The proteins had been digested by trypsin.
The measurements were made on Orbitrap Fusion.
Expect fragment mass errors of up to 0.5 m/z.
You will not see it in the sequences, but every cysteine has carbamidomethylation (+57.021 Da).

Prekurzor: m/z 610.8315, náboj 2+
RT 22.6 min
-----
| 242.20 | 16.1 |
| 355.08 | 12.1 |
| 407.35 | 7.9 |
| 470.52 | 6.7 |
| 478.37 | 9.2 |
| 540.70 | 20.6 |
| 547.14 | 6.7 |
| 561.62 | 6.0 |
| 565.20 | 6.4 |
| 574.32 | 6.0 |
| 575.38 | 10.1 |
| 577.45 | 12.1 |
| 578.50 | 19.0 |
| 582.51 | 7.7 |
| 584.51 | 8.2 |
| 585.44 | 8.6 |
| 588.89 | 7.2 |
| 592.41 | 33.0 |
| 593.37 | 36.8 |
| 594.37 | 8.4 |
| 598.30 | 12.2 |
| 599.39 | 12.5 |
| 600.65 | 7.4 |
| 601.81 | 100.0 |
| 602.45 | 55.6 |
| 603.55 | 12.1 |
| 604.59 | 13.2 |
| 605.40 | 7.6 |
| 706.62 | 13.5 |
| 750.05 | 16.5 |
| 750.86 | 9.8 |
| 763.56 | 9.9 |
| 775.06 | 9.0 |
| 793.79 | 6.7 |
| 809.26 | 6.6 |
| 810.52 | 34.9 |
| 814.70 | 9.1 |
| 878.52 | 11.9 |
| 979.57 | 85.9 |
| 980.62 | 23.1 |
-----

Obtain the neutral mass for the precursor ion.
The calculation (m/z − 1.00728) × 2 returns 1219.648 Da.

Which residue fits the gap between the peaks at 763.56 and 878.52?
Gap 114.96: aspartate (D), residue mass 115.03.

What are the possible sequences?
IQTDSVVAM(+15.99)LK
ID confidence: secure, 99%
Other possibilities: -

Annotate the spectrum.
[(242.20, "b_2+"), (407.35, "y_3+"), (478.37, "y_4+"), (577.45, "y_5+"), (601.81, "parent-H2O++"), (763.56, "y_7+"), (878.52, "y_8+"), (979.57, "y_9+"), (980.62, "y_9+ iso1")]

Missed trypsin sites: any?
Zero missed sites.

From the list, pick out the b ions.
b2.

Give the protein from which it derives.
hydroxymethylbilane synthase (HMBS, A0A3Q2H2I1), residues 33 to 43.